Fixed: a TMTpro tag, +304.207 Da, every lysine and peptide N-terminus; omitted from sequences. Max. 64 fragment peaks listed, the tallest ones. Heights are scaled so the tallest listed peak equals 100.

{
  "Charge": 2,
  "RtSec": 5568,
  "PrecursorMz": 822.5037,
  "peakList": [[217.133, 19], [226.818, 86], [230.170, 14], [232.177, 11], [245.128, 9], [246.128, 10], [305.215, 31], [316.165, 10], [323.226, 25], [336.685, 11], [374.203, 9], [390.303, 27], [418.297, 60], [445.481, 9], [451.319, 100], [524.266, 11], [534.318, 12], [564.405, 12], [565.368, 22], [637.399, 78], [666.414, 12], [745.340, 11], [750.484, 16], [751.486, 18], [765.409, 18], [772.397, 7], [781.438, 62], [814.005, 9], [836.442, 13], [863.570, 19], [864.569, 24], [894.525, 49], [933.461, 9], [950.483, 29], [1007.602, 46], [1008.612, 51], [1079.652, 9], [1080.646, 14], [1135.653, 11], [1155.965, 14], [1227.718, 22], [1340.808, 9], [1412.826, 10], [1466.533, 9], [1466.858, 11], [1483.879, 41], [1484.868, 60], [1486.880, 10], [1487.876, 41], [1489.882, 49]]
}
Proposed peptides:
#1 LFTDLLWK (99%)
Intensity explained: 46%
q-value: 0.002
Organism: Bdellovibrio bacteriovorus
Precursor neutral mass: 1642.993 Da
Residues whose order the peaks leave open: none
Fragment assignments: 305.215 = tag ion, 390.303 = a1, 418.297 = b1, 451.319 = y1, 565.368 = b2, 637.399 = y2, 666.414 = b3, 750.484 = y3, 781.438 = b4, 863.570 = y4, 894.525 = b5, 1007.602 = b6, 1008.612 = b6+i, 1079.652 = y6

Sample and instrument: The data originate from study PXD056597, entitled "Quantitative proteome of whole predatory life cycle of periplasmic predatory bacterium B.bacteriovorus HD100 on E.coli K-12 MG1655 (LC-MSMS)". Source species: Bdellovibrio bacteriovorus HD100. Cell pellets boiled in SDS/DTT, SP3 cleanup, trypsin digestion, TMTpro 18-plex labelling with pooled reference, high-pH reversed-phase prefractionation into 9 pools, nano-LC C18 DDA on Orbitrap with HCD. Sample details: strain: HD100 and K-12 MG1655; material: cell pellet; genotype: wild type; medium: Ca/HEPES buffer. For digestion, trypsin was used. Acquisition instrument: Orbitrap Fusion Lumos.